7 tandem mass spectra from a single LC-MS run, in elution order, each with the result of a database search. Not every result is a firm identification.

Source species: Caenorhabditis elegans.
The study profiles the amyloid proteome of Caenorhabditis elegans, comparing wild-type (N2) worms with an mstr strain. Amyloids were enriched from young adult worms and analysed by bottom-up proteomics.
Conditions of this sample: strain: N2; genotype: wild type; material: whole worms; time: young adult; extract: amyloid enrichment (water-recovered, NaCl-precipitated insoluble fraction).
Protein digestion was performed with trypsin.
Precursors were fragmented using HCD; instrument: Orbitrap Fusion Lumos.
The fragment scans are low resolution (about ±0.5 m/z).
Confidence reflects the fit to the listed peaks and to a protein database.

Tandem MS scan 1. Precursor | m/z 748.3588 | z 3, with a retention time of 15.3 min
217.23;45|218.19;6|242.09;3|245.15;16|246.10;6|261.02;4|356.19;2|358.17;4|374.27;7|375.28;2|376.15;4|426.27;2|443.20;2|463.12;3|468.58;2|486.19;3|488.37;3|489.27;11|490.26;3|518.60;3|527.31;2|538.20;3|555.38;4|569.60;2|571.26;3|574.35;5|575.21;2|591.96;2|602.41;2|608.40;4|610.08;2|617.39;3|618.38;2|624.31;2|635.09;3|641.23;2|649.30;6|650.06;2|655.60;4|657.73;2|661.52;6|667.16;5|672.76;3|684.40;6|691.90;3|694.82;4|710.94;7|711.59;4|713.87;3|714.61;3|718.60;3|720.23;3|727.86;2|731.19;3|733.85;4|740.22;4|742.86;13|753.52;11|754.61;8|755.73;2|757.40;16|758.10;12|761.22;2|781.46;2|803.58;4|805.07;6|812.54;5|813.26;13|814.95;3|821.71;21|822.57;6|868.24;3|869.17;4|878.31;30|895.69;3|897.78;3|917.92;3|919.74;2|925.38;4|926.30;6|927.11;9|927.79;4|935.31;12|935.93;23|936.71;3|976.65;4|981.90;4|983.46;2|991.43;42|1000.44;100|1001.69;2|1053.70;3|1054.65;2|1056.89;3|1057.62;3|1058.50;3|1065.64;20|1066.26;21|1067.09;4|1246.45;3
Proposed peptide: LMEDLQSEEDKGNHQN(deam)KVK (prob. 40%) / LMEDLQSEEDKGNHQ(deam)NKVK (prob. 30%) / LMEDLQSEEDKGN(deam)HQNKVK (prob. 25%)
The doubt is over which residue is modified.
Fragment assignments for the first candidate: 217.23 = a2, 245.15 = b2, 489.27 = y4 or b4, 602.41 = b5, 617.39 = y5, 757.40 = y13++, 821.71 = y14++, 878.31 = y15++ or b15++, 935.31 = b16++ or y16++, 1000.44 = y17++, 1053.70 = y9, 1054.65 = y9 13C, 1065.64 = y18++

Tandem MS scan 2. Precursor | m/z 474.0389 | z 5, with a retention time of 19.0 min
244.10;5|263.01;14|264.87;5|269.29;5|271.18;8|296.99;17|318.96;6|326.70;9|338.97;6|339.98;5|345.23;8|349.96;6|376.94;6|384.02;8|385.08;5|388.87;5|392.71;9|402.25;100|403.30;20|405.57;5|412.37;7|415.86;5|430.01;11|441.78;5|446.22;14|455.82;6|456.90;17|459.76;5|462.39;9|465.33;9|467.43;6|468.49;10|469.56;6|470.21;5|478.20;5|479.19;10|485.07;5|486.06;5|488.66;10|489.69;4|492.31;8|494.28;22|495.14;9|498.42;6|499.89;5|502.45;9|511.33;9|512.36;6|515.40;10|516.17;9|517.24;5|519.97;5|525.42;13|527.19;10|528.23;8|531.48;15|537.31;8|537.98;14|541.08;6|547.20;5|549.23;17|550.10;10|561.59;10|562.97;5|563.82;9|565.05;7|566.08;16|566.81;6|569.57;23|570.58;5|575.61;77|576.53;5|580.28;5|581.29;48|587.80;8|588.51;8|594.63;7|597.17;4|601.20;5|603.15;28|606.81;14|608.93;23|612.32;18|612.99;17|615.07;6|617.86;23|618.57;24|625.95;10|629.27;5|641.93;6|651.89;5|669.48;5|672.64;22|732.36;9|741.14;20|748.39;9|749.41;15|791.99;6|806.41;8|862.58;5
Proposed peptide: LRRDLEEANMN(deam)HENQLGGLR (prob. 80%) / LRRDLEEAN(deam)MNHENQLGGLR (prob. 10%)
The doubt is over which residue is modified.
Fragment assignments for the first candidate: 271.18 = b4++ or y2-NH3, 345.23 = y3, 402.25 = y4, 403.30 = y4 13C, 456.90 = b7++, 515.40 = y5, 575.61 = b14+++, 672.64 = b11++, 741.14 = b12++

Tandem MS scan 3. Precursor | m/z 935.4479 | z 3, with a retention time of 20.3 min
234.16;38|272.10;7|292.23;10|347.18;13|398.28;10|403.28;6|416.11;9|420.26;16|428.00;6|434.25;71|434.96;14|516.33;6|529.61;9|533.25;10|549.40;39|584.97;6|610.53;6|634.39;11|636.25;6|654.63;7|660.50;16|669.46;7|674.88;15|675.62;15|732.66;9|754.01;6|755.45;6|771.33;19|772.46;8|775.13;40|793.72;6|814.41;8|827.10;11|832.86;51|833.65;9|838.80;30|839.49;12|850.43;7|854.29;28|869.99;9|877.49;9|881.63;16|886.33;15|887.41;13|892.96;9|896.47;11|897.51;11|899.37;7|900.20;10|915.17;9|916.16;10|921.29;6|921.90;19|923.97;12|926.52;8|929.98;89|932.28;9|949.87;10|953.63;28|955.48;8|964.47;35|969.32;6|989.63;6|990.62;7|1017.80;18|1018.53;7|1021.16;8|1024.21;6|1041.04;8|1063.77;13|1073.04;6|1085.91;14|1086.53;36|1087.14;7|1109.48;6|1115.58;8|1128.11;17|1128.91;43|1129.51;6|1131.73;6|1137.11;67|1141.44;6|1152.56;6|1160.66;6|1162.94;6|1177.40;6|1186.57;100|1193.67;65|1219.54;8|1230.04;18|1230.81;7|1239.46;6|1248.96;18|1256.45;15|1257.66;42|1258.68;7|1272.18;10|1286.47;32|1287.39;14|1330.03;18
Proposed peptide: YKQLTHQLEDAEERADQAEN(deam)SLSK (prob. 98%)
Monoisotopic mass: 2803.3260 Da; Precursor mass error: -1.5 ppm; Cleavages seen: 16 of 23; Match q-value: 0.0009
Fragment assignments: 234.16 = y2, 292.23 = b2, 347.18 = y3, 403.28 = b3-NH3, 420.26 = b3, 434.25 = y4, 516.33 = b4-NH3, 533.25 = b4, 549.40 = y5, 610.53 = y11++, 634.39 = b5, 674.88 = y12++, 771.33 = b6, 772.46 = b6 13C, 775.13 = y14++, 832.86 = y15++, 838.80 = y22+++, 877.49 = y8, 899.37 = b7, 953.63 = y17++, 964.47 = b16++, 1017.80 = y18++, 1085.91 = y19++, 1128.91 = b19++, 1141.44 = b9, 1219.54 = y11, 1230.04 = b21++, 1256.45 = b10, 1286.47 = b22++, 1330.03 = b23++

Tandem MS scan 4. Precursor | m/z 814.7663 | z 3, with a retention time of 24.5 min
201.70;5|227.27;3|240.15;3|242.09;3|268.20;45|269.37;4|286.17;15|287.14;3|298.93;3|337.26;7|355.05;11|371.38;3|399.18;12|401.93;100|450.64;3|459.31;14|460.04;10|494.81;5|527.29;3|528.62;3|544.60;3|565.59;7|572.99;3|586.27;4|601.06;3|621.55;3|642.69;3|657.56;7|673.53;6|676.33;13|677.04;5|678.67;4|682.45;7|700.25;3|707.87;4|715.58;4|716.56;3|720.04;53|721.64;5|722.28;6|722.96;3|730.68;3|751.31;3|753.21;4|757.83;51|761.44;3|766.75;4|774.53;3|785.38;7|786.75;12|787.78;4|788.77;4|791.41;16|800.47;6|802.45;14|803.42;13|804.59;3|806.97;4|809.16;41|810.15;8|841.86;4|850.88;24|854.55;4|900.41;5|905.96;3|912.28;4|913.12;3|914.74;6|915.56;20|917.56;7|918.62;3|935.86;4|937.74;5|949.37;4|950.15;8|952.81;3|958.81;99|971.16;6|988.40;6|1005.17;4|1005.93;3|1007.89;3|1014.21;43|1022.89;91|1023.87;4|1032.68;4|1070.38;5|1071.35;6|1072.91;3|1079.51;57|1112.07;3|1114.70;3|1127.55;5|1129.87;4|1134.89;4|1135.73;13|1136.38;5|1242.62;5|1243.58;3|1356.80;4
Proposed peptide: ATLLQSEKEELLVAN(deam)EAAERAR (prob. 98%)
Monoisotopic mass: 2441.2762 Da; Precursor mass error: +0.4 ppm; Cleavages seen: 11 of 21; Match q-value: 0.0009
Fragment assignments: 268.20 = b3-H2O, 286.17 = b3, 399.18 = b4, 401.93 = y7++ or y3, 459.31 = y8++, 527.29 = b5, 676.33 = y18-H2O+++ or y18-NH3+++, 720.04 = y19+++, 757.83 = y20+++, 786.75 = y14++, 791.41 = y21+++, 802.45 = y7, 809.16 = precursor-H2O+++, 850.88 = y15++, 958.81 = y17++, 988.40 = y9, 1022.89 = y18++, 1079.51 = y19++, 1135.73 = y20++, 1242.62 = b11, 1243.58 = b11 13C

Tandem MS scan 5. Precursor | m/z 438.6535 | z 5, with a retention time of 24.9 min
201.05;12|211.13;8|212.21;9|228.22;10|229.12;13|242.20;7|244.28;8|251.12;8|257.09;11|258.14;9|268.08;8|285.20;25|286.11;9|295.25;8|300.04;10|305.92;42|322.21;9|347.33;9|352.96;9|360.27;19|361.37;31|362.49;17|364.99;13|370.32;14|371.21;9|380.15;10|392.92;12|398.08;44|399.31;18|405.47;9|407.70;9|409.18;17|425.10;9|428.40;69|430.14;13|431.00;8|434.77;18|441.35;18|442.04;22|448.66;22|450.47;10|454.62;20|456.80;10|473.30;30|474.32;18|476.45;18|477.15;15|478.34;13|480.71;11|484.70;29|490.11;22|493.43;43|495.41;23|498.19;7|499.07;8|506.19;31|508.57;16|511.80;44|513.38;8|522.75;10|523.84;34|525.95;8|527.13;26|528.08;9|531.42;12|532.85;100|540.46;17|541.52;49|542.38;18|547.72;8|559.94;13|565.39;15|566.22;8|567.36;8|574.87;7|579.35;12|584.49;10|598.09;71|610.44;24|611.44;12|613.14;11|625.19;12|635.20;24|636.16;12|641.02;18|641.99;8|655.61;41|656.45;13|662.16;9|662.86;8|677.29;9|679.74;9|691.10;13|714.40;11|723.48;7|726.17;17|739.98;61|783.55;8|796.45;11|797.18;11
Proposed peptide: FHINLLKKN(deam)GDIALHLNAR selected as M+1 (prob. 90%)
Monoisotopic mass: 2187.2277 Da; Cleavages seen: 10 of 18
Fragment assignments: 285.20 = b2, 305.92 = y5++, 360.27 = y3, 398.08 = b3 or y7++, 473.30 = y4, 498.19 = b8++, 511.80 = y9++, 540.46 = y10++, 574.87 = b10-H2O++, 598.09 = y11++, 610.44 = y5, 611.44 = y5 13C, 662.16 = y12++, 723.48 = y6, 726.17 = y13++

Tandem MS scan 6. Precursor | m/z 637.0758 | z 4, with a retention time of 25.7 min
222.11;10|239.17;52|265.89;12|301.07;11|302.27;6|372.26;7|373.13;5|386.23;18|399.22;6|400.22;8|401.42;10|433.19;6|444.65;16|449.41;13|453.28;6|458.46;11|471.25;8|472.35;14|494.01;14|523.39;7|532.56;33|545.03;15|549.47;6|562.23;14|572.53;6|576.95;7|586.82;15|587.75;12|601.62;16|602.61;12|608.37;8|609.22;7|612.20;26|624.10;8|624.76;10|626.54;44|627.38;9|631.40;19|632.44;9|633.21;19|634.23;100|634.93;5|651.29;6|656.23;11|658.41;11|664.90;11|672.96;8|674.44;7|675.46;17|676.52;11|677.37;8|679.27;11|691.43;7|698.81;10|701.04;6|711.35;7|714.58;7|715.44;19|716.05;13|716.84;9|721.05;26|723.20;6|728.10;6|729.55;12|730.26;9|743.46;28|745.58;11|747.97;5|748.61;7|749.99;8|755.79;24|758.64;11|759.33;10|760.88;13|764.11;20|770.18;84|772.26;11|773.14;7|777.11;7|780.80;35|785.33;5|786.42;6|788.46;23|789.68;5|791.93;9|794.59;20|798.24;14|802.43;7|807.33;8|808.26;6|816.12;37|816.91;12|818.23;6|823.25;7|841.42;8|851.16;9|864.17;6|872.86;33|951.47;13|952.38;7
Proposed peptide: unknown

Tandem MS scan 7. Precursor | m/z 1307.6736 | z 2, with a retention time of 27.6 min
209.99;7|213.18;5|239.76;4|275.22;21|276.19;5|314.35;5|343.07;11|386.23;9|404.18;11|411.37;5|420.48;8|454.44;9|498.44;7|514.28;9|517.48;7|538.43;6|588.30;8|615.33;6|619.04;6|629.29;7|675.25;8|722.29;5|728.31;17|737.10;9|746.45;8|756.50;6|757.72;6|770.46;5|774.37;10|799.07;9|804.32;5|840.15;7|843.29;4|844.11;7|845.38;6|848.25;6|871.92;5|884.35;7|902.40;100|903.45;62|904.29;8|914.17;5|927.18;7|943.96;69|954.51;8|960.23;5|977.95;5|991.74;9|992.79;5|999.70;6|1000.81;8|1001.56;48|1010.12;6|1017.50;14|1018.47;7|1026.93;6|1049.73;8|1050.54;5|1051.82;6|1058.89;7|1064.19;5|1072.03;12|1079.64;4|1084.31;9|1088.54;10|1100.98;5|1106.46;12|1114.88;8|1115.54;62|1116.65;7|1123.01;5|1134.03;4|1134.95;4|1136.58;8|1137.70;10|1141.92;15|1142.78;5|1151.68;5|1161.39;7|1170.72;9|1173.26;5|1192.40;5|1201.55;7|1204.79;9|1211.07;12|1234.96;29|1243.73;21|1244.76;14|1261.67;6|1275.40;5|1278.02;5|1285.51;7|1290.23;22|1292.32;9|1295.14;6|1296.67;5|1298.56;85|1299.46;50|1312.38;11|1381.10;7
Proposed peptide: LVGDLDDAQVDVERAN(deam)GVASALEKK selected as M+1 (prob. 90%)
Monoisotopic mass: 2612.3293 Da; Cleavages seen: 13 of 24
Fragment assignments: 213.18 = b2, 275.22 = y2, 386.23 = y3-H2O, 404.18 = y3, 588.30 = y5, 675.25 = y6, 728.31 = b7, 737.10 = y14++, 746.45 = y7, 799.07 = b15++, 845.38 = y8, 902.40 = y9, 903.45 = y9 13C, 943.96 = y18++, 1017.50 = y10, 1018.47 = y10 13C, 1088.54 = y11, 1115.54 = y21++, 1298.56 = precursor-H2O++